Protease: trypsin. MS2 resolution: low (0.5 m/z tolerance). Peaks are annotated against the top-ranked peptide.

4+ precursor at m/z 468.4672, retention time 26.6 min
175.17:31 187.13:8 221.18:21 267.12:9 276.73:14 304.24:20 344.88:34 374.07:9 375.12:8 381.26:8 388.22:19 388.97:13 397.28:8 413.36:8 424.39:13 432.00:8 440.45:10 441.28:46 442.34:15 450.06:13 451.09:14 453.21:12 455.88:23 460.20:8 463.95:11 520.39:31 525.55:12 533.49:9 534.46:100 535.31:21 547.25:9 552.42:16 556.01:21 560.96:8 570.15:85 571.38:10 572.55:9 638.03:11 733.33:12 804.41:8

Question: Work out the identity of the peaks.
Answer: y1 = 175.17; y2 = 304.24; y3 = 441.28; y3++ = 221.18; y5 = 733.33; y6 = 804.41; b5++ = 344.88; b6++ = 388.22; b8++ = 534.46; b9-H2O++ = 560.96; y4 or b9++ = 570.15; y3 13C = 442.34

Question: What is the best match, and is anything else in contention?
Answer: RPRYDSYEAYEHER (confidence 0.99)

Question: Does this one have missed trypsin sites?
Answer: 1 in total, after R3.

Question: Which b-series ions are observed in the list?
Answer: b5, b6 and b8.